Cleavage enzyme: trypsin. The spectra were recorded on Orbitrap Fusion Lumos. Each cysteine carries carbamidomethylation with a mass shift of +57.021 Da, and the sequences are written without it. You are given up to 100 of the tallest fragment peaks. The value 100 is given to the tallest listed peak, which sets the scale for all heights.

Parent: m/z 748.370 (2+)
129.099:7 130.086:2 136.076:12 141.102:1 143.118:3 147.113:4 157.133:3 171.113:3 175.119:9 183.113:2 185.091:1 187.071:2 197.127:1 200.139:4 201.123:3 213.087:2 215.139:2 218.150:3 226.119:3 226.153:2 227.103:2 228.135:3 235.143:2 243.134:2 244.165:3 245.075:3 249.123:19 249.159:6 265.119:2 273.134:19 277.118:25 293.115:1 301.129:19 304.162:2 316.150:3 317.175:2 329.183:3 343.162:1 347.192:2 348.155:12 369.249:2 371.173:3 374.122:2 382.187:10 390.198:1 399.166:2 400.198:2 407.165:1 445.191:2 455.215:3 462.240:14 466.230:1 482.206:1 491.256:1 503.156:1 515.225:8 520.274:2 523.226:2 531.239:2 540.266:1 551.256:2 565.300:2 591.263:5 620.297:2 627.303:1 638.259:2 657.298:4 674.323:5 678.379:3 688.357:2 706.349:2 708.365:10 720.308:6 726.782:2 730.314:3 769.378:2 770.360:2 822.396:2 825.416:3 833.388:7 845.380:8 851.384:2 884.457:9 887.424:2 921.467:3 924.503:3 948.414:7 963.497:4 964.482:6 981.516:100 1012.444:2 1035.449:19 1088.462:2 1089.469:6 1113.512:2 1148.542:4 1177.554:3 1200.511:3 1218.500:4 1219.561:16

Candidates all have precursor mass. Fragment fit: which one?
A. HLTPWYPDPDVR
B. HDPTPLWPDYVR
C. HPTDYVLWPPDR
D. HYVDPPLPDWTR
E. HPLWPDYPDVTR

D. Count of matched b and y ions: 1 for A, 1 for B, 1 for C, 9 for D and 3 for E.

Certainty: confident
Ion assignments:
y1 175.119
y3 462.240
y5 674.323
y7 884.457
y8 981.516
y8++ 491.256
b2 301.129
b3 400.198
b4 515.225
y5-NH3 657.298
y8-H2O 963.497
y8-NH3 964.482
y9-NH3++ 540.266
b3-H2O 382.187
a2 273.134
internal DP-CO 185.091
internal DP 213.087
internal PDW 399.166
internal PPLPD 520.274
Y immonium 136.076